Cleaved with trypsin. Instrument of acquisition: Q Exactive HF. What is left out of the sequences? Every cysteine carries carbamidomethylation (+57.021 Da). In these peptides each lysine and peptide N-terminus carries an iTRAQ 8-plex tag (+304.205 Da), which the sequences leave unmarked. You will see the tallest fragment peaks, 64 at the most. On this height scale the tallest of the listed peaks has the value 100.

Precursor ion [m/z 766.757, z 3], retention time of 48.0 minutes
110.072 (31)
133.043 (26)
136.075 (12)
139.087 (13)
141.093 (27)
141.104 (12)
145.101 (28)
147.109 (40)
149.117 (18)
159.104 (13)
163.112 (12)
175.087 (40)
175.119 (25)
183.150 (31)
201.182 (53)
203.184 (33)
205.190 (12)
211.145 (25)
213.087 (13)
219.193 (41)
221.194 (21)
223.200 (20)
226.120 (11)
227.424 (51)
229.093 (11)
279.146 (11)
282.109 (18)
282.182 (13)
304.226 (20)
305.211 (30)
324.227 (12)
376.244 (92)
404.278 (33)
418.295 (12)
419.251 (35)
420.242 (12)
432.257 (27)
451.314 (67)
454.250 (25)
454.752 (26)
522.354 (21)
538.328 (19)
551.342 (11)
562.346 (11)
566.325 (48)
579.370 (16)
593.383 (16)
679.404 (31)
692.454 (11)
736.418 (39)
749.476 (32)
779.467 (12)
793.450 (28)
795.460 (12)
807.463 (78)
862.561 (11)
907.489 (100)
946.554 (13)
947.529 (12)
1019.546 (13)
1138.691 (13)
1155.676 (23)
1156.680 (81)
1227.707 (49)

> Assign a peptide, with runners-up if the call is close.
VFANAPDSACVIGLQK
Estimated confidence: 0.99

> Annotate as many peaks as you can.
807.463 = b5; 451.314 = y1; 736.418 = b4; 404.278 = b1; 749.476 = y4; 305.211 = tag ion; 133.043 = imm C(cam); 579.370 = y2; 1019.546 = b7; 779.467 = a5; 562.346 = y2-NH3; 692.454 = y3; 551.342 = b2; 862.561 = y5

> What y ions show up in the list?
y1, y2, y3, y4 and y5.